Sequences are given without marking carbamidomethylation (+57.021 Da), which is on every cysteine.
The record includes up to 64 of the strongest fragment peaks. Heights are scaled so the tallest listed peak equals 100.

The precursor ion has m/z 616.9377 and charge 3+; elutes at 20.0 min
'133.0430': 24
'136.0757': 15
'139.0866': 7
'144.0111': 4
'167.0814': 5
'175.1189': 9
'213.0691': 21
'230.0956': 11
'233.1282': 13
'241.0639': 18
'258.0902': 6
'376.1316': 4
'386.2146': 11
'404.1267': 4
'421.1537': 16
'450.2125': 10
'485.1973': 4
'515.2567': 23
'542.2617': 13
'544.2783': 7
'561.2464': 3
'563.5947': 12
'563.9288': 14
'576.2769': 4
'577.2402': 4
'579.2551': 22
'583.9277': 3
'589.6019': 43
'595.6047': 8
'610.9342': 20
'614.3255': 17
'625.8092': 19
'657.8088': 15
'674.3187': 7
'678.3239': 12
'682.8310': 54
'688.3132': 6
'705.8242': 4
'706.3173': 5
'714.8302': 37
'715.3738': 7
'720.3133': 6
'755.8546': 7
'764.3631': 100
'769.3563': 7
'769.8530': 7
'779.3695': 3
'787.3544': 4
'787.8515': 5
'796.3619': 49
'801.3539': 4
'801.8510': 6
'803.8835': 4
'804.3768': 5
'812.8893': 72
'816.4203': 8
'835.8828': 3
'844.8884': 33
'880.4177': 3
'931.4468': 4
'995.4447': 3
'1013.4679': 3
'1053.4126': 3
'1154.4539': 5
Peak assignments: y(1) 175.1189, y(3) 450.2125, y(4) 579.2551, y(5) 678.3239, y(6) 779.3695, y(7) 880.4177, y(8) 995.4447, y(9)^2+ 576.2769, y(10)^2+ 657.8088, y(11)^2+ 714.8302, y(12)^2+ 796.3619, y(13)^2+ 844.8884, y(13)^3+ 563.5947, b(2) 258.0902, b(3) 421.1537, b(7)^2+ 485.1973, y(3)-64 386.2146, y(4)-64 515.2567, y(4)-18 561.2464, y(5)-64 614.3255, y(6)-64 715.3738, y(7)-64 816.4203, y(8)-64 931.4468, y(9)-64^2+ 544.2783, y(10)-64^2+ 625.8092, y(11)-64^2+ 682.8310, y(11)-18^2+ 705.8242, y(11)-17^2+ 706.3173, y(12)-64^2+ 764.3631, y(12)-18^2+ 787.3544, y(12)-17^2+ 787.8515, y(13)-64^2+ 812.8893, y(13)-18^2+ 835.8828, b(8)-17 1053.4126, b(9)-17 1154.4539, b(9)-18^2+ 577.2402, a(1) 133.0430, a(2) 230.0956, precursor-64^3+ 595.6047, precursor-18^3+ 610.9342, immonium Y 136.0757, y(13)^3+ M+1 563.9288
ID: CPYNYRDTTVEQM[Oxidation]R
Confidence: confident
PTMs: oxidation on M13
Elemental formula: C76H117N23O27S2
Error: -1.0 ppm
Intensity explained: 78%
Order taken from the database: Q12-M13

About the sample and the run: Proteins were proteolysed with trypsin. The peptides were measured on Q Exactive.